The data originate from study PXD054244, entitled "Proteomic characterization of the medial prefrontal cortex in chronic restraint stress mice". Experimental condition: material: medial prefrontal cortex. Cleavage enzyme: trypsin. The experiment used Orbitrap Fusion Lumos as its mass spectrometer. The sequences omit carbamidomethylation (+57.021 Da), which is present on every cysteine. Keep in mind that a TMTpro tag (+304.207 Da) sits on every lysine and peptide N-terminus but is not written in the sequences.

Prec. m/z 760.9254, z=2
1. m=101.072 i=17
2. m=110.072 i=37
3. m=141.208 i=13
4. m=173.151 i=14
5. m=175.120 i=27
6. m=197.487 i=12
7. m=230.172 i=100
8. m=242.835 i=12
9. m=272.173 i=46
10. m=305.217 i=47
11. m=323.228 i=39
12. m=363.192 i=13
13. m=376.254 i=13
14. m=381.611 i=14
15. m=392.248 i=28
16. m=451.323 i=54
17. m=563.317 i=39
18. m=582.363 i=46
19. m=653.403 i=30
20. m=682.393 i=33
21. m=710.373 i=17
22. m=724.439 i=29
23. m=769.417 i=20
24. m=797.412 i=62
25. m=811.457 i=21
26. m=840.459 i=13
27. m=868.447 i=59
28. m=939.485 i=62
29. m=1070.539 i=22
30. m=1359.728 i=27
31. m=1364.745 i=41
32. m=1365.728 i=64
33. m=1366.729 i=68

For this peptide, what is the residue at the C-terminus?
K = lysine.

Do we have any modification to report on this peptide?
No.

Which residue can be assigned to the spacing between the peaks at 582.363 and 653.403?
The gap amounts to 71.040; the matching residue is alanine (A) at residue mass 71.037.

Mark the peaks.
451.323 [y1]; 582.363 [y2]; 653.403 [y3]; 724.439 [y4]; 811.457 [y5]; 392.248 [b1]; 563.317 [b3]; 710.373 [b4]; 797.412 [b5]; 868.447 [b6]; 939.485 [b7]; 1070.539 [b8]; 769.417 [a5]; 840.459 [a6]; 305.217 [intact tag]

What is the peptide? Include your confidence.
SGNFSAAMK
Conf.: secure

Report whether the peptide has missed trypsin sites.
Zero missed sites.

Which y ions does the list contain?
y1, y2, y3, y4 and y5.

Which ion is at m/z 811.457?
mz=811.457; ion=y5; description=the last 5 residues (SAAMK), charge 1+